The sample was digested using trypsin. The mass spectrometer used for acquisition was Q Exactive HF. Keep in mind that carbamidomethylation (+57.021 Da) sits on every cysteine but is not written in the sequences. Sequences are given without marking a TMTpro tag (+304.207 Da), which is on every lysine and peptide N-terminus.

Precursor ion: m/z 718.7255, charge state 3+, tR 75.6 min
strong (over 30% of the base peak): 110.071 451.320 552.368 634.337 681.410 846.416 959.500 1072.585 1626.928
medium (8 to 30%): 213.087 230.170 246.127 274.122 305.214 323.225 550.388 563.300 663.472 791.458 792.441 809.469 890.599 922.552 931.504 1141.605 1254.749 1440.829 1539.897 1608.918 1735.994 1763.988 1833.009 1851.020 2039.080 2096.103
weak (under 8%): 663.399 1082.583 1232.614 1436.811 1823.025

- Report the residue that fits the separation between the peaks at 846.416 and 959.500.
  The difference is 113.084, which corresponds to leucine or isoleucine (L/I), residue mass 113.084.

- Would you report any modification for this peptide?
  Modifications to report: none.

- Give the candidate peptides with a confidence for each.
  - EEAPDILCLQETK	very high, 99%

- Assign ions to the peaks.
  846.42 [b(5)], 959.50 [b(6)], 451.32 [y(1)], 634.34 [b(3)], 552.37 [y(2)], 1072.59 [b(7)], 681.41 [y(3)], 809.47 [y(4)], 213.09 [PD internal], 792.44 [y(4)-NH3], 563.30 [b(2)], 305.21 [whole tag], 246.13 [LC-CO internal], 922.55 [y(5)], 931.50 [a(6)], 791.46 [y(4)-H2O], 274.12 [LC internal], 1082.58 [y(6)], 1232.61 [b(8)], 663.40 [y(3)-H2O]